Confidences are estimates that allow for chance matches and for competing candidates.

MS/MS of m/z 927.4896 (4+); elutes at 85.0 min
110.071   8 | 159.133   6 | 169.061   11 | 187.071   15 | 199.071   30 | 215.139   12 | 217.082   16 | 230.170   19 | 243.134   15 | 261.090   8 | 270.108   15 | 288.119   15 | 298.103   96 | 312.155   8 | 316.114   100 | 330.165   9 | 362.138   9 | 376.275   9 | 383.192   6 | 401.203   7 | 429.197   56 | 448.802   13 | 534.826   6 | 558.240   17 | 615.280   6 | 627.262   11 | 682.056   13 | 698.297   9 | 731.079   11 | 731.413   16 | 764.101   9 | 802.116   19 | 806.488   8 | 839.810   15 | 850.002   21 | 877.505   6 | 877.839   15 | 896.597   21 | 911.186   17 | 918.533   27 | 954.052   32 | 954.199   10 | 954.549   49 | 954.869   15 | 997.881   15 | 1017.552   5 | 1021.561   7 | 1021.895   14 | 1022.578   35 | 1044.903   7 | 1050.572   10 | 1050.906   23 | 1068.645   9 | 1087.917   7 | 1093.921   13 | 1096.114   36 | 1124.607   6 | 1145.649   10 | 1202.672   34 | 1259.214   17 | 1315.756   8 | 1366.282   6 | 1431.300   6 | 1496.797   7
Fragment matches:
376.275 → y1
896.597 → y3
448.802 → y3^2
1068.645 → y5
534.826 → y5^2
806.488 → y8^2
850.002 → y9^2
918.533 → y10^2
954.052 → y11^2
1022.578 → y12^2
682.056 → y12^3
1096.114 → y13^2
731.079 → y13^3
1145.649 → y14^2
764.101 → y14^3
1202.672 → y15^2
802.116 → y15^3
1259.214 → y16^2
839.810 → y16^3
1315.756 → y17^2
877.505 → y17^3
1366.282 → y18^2
911.186 → y18^3
954.199 → y19^3
997.881 → y20^3
1021.561 → y21^3
1050.572 → y22^3
187.071 → b2
316.114 → b3
429.197 → b4
558.240 → b5
169.061 → b2-H2O
298.103 → b3-H2O
627.262 → b6-H2O
698.297 → b7-H2O
288.119 → a3
401.203 → a4
199.071 → int. SE-H2O
215.139 → int. TL
217.082 → int. SE
243.134 → int. EL
261.090 → int. ME
312.155 → int. SEL-H2O
330.165 → int. SEL
362.138 → int. MET
110.071 → imm H
230.170 → cleaved tag
731.413 → y13^3 isotope
877.839 → y17^3 isotope
954.549 → y11^2 isotope
1021.895 → y21^3 isotope
1050.906 → y22^3 isotope
Best match: [Acetyl]-GSELESAMETLINVFHAHSGK[TMT6plex]EGDK[TMT6plex]YK[TMT6plex] (firm)
Modified residues: acetylation on the N-terminus, a TMT 6/10/11-plex tag on K21, a TMT 6/10/11-plex tag on K25 and a TMT 6/10/11-plex tag on K27; Formula: C155[13C]12H263N38[15N]3O51S; Theoretical neutral mass: 3705.9281 Da; Cleavages seen: 21 of 26; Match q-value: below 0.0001; Protein's organism: Mus musculus; Precursor neutral mass: 3705.929 Da

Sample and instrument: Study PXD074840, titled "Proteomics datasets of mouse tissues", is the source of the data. Sample organism: Mus musculus. Conditions of this sample: strain: C57BL/6N; sex: male and female mixed in TMT set. Cleaved with trypsin. Instrument and fragmentation method: Orbitrap Exploris 240, HCD.